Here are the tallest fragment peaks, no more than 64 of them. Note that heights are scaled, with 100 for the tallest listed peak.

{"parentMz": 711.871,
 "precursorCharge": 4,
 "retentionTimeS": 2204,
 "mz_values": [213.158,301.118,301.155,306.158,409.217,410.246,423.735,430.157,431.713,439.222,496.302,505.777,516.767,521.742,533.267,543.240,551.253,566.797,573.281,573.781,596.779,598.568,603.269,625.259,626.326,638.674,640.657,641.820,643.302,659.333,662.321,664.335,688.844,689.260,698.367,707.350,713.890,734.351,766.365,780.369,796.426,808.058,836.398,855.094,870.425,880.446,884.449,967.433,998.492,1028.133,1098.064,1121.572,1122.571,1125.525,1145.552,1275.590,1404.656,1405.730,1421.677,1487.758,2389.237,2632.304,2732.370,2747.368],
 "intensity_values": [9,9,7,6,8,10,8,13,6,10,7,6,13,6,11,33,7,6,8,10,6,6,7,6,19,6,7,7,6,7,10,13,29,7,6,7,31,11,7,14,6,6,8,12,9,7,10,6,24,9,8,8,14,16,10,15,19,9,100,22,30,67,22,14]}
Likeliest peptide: LVAGDPVSGHRPSVDVLFN[Deamidated]SVAHAVGDK (prob. 0.55)
Labelled peaks:
- b2, 213.16
- y3-H2O, 301.16
- y11(2+), 573.28
- y11(2+)+i, 573.78
- y6, 626.33
- b9, 796.43
- y10, 998.49
- y11, 1145.55
- b15, 1487.76
- y23, 2389.24
- y26, 2632.30

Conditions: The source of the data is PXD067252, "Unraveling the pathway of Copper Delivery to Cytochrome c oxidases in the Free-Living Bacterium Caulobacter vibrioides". Organism(s): Caulobacter vibrioides NA1000. Experimental condition: strain: NA1000; material: whole cells. The protease used was trypsin. Source instrument: timsTOF Pro.